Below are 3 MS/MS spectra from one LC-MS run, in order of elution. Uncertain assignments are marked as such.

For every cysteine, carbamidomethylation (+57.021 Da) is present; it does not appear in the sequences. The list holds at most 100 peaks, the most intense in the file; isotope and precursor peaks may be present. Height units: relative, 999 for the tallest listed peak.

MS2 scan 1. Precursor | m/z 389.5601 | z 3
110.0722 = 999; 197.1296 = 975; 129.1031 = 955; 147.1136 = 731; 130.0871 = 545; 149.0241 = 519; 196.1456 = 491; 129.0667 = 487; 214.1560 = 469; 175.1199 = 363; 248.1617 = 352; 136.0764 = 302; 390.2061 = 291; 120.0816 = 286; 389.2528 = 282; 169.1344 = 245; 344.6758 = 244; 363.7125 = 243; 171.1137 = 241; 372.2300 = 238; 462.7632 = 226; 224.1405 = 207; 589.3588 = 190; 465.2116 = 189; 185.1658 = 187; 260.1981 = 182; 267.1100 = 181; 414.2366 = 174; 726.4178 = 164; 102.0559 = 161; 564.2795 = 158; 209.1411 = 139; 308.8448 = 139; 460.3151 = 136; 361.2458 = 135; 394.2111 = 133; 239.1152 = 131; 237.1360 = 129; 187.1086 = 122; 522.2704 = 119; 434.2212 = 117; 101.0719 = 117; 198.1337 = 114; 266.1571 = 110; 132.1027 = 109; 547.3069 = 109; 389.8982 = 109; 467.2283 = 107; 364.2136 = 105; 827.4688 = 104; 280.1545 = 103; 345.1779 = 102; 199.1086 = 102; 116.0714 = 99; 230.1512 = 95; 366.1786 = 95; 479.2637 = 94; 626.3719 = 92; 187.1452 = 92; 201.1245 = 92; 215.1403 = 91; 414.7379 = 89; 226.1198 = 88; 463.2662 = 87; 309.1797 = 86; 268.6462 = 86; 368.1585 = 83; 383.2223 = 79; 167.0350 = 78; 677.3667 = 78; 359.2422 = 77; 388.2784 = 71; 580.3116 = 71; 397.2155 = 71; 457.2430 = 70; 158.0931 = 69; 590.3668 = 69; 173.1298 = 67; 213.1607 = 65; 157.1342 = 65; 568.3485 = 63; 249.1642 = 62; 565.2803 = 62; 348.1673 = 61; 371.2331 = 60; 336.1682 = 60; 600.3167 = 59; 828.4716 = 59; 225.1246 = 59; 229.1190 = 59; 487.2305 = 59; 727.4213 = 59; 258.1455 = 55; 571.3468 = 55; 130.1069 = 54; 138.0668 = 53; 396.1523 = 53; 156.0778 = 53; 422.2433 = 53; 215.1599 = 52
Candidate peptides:
#1 QIPTHEVLTK with an M+1 precursor - 99%
Peak identities: 101.0719 [a1], 102.0559 [imm(E)], 110.0722 [imm(H)], 116.0714 [y2-NH3++], 129.1031 [y1-H2O], 130.0871 [y1-NH3], 130.1069 [y1-H2O 13C], 147.1136 [y1], 214.1560 [a2], 215.1599 [a2 13C], 224.1405 [b2-H2O], 225.1246 [b2-NH3], 230.1512 [y2-H2O], 248.1617 [y2], 249.1642 [y2 13C], 280.1545 [b5-H2O++], 308.8448 [y8+++], 309.1797 [y8+++ 13C], 336.1682 [int PTH], 344.6758 [b6-H2O++], 345.1779 [b6-H2O++ 13C], 348.1673 [int HEV-H2O], 361.2458 [y3], 363.7125 [y6++], 364.2136 [y6++ 13C], 366.1786 [int HEV], 368.1585 [int THE], 383.2223 [parent-H2O+++], 394.2111 [b7-H2O++], 414.2366 [y7++], 414.7379 [y7++ 13C], 422.2433 [b4-H2O], 460.3151 [y4], 462.7632 [y8++], 463.2662 [y8++ 13C], 465.2116 [int PTHE], 467.2283 [int THEV], 479.2637 [int HEVL], 564.2795 [int PTHEV], 565.2803 [int PTHEV 13C], 571.3468 [y5-H2O], 589.3588 [y5], 590.3668 [y5 13C], 677.3667 [int PTHEVL], 726.4178 [y6], 727.4213 [y6 13C], 827.4688 [y7], 828.4716 [y7 13C]

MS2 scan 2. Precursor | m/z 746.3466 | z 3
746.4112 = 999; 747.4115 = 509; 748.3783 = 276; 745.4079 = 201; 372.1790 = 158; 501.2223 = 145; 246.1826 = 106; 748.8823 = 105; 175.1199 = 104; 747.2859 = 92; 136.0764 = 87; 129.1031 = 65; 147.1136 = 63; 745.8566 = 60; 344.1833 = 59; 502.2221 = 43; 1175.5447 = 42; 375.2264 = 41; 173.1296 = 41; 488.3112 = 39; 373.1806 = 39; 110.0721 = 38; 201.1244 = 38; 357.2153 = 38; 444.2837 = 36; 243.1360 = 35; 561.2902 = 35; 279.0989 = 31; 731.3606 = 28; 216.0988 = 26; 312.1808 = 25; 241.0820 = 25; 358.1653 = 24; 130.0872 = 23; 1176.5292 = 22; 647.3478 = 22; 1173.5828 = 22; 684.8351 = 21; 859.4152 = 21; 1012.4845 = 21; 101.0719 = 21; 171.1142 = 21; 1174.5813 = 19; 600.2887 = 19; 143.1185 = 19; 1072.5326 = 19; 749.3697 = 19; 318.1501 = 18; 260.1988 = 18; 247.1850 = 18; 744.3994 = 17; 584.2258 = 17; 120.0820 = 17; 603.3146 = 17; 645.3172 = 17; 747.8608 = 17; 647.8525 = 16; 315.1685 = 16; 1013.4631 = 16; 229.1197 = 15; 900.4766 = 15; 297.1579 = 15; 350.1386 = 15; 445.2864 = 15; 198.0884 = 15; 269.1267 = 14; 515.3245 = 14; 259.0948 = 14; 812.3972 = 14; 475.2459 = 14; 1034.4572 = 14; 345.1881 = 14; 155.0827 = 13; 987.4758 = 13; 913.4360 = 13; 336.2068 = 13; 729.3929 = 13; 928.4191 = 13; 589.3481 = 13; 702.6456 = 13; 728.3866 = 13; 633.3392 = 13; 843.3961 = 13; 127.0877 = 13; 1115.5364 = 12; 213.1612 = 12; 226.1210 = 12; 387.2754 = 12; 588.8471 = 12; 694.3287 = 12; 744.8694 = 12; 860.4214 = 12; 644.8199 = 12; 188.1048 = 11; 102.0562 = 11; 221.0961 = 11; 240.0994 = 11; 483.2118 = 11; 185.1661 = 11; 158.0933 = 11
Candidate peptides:
#1 IPGNGPSYGYDQQQQQYHR with an M+1 precursor - 80%
#2 IPGN[Deamidated]GPSYGYDQQQQQYHR - 10%
The 1 Da shift has two readings: isotope or deamidation.
Peak identities for the leading candidate: 101.0719 [imm(Q)], 110.0721 [imm(H)], 136.0764 [imm(Y)], 158.0933 [y1-NH3], 175.1199 [y1], 312.1808 [y2], 475.2459 [y3], 731.3606 [y5], 843.3961 [b9], 859.4152 [y6], 860.4214 [y6 13C], 987.4758 [y7], 1013.4631 [y17++], 1115.5364 [y8]

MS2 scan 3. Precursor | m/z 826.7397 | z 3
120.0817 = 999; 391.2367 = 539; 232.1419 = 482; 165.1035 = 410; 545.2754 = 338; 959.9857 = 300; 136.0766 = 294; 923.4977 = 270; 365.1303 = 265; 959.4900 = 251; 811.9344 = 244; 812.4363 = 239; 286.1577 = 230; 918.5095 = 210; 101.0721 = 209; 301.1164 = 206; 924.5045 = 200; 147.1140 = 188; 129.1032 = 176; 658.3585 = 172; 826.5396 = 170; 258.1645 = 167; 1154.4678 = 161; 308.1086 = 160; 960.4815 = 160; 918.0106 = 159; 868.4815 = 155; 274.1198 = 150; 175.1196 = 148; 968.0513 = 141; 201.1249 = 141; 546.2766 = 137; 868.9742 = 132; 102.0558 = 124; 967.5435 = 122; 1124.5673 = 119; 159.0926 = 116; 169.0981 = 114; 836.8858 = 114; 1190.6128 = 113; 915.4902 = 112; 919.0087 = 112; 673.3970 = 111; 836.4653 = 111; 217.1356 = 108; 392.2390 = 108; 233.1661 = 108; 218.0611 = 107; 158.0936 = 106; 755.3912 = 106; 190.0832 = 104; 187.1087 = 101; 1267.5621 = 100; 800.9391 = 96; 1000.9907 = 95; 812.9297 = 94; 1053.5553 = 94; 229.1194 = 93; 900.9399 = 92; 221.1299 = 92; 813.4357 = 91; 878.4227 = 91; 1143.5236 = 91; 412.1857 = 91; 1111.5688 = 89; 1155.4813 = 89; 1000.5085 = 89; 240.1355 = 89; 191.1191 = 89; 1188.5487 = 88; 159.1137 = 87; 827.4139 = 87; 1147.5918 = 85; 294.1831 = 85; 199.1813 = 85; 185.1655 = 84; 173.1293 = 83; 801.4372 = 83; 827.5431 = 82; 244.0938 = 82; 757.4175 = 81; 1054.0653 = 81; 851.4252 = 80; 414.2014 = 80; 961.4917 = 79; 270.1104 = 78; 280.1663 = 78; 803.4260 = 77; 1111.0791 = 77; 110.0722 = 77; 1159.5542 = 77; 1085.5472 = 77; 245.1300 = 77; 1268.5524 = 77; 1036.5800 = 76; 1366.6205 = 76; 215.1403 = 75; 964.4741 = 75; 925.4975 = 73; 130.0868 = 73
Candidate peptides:
#1 FCGLSIVSDILEHCGPDSVPFK with an M+1 precursor - 90%
Peak identities: 102.0558 [imm(E)], 110.0722 [imm(H)], 120.0817 [imm(F)], 129.1032 [y1-H2O], 130.0868 [y1-NH3], 147.1140 [y1], 270.1104 [int GPD], 280.1663 [y5-H2O++], 294.1831 [y2], 308.1086 [b2], 365.1303 [b3], 391.2367 [y3], 392.2390 [y3 13C], 1000.5085 [y18++], 1085.5472 [y20++], 1143.5236 [y10]

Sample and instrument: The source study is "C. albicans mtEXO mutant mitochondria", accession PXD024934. Taxonomy: Candida albicans. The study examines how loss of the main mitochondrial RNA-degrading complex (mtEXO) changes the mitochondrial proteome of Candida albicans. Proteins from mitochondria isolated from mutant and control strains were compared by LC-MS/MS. Sample details: material: isolated mitochondria; extract: FASP trypsin digest. Protein cleavage by trypsin. Instrument: LTQ Orbitrap Elite (fragmentation by HCD).